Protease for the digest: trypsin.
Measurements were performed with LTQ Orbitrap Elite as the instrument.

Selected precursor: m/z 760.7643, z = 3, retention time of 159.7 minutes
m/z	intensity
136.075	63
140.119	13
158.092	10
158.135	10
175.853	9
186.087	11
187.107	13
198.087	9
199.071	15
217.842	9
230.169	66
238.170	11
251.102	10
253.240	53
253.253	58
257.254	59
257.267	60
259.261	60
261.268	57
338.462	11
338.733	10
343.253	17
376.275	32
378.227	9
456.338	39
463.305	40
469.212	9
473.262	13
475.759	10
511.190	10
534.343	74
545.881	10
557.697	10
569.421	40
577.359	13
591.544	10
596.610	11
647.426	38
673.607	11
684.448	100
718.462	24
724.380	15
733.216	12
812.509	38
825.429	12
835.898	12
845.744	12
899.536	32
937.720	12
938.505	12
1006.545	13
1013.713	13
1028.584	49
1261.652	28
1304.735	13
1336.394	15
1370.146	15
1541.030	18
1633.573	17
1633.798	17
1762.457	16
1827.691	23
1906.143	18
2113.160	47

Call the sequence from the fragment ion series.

The precursor is at m/z 760.7643, its charge is 3+, and its neutral mass is 2279.271 Da.

y ions read from the C-terminal end; the starting point is water plus a proton (19.018):
y1 376.275: +357.257 = K(+229.16)
y2 463.305: +87.030 = S
y3 534.343: +71.038 = A
y4 647.426: +113.083 = L/I
y5 718.462: +71.036 = A
Last y ion to whole peptide (MH+): 1561.82 = a gap of unknown composition

Reading from the N-terminal end, the b series starts at a proton (1.007):
b1 343.253: +342.246 = L/I with the terminal +229.16
b2 456.338: +113.085 = L/I
b3 569.421: +113.083 = L/I
b4 684.448: +115.027 = D
b5 812.509: +128.061 = Q
b6 899.536: +87.027 = S
b7 1028.584: +129.048 = E

Between the cleavages of b 1028.584 and y 718.462, by the precursor mass: 534.24 = a gap of unknown composition

So far the sequence reads (+229.16)-LLLDQSE<gap 534.24>ALASK(+229.16), with masses in place of the unread parts. L = Leu or Ile.

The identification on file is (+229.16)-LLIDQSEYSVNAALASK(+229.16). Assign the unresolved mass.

534.24 = YSVNA (calculated 534.244)
Whole peptide: calculated 2279.278 Da, measured 2279.271.

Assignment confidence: 99%
Fragment annotation: 136.075 -> immonium Y; 230.169 -> tag ion; 343.253 -> b1; 376.275 -> y1; 456.338 -> b2; 463.305 -> y2; 534.343 -> y3; 569.421 -> b3; 647.426 -> y4; 684.448 -> b4; 718.462 -> y5; 812.509 -> b5; 899.536 -> b6; 1028.584 -> b7; 1261.652 -> b9-NH3